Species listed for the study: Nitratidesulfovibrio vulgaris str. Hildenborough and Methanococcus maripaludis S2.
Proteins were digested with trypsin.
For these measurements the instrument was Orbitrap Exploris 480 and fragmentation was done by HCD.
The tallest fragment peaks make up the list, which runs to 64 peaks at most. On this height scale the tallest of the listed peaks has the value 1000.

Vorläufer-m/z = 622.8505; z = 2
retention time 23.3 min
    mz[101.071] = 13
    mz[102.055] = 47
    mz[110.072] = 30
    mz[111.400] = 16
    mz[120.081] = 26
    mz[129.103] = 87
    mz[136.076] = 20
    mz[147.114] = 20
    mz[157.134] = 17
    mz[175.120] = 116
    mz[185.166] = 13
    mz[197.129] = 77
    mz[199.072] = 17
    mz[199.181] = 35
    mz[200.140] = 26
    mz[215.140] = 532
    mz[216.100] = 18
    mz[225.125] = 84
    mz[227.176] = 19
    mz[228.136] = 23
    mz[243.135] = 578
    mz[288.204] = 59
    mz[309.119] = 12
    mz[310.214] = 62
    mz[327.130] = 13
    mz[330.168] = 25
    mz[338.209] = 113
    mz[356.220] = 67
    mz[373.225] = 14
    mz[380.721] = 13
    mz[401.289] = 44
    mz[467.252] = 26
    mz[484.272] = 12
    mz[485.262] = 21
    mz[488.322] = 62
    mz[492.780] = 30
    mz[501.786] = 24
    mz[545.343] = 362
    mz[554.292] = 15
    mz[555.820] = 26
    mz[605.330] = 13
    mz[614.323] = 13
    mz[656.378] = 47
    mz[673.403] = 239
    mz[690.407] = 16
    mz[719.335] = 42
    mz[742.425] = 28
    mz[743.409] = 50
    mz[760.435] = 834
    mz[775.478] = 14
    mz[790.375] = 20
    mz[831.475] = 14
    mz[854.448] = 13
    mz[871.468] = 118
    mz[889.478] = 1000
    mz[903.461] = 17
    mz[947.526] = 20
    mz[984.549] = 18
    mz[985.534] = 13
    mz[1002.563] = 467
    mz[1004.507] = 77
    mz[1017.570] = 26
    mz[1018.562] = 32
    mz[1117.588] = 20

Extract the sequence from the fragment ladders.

Given a precursor m/z of 622.8505 and a charge of 2+, the neutral mass equals 1243.686 Da.

y series | from C-terminus | start H2O + H+ (19.018):
y1 175.120: +156.102 = R
y2 288.204: +113.084 = L/I
y3 401.289: +113.085 = L/I
y4 488.322: +87.033 = S
y5 545.343: +57.021 = G
y6 673.403: +128.060 = Q
y7 760.435: +87.032 = S
y8 889.478: +129.043 = E
y9 1002.563: +113.085 = L/I
Interval from the last y ion to the full peptide (MH+): 242.13 = perhaps E + L/I, or K + N (order unknown)

For the b series, read from the N-terminus and start from a proton (1.007):
b2 243.135: +242.128 = perhaps E + L/I, or K + N (order unknown)
b3 356.220: +113.085 = L/I
b4 485.262: +129.042 = E

These steps get as far as [gap 242.128]LESQGSLLR, leaving the gaps open. Any L could be I.

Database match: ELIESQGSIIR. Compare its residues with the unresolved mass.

EL accounts for the 242.128 gap (calc. 242.127).
Whole peptide: calculated 1243.677 Da, measured 1243.686.

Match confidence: near certain
Assigned peaks:
- 889.478: y8
- 760.435: y7
- 243.135: b2
- 215.140: a2
- 1002.563: y9
- 545.343: y5
- 673.403: y6
- 871.468: y8-H2O
- 175.120: y1
- 338.209: b3-H2O
- 225.125: b2-H2O
- 356.220: b3
- 488.322: y4
- 288.204: y2
- 743.409: y7-NH3
- 102.055: a1
- 656.378: y6-NH3
- 401.289: y3
- 199.181: int(LI-CO)
- 492.780: y9-H2O 2+
- 742.425: y7-H2O
- 467.252: b4-H2O
- 330.168: int(IES)
- 501.786: y9 2+
- 485.262: b4
- 227.176: int(LI)
- 984.549: y9-H2O
- 216.100: int(SQ)
- 985.534: y9-NH3
- 101.071: Imm-Q
- 380.721: y7 2+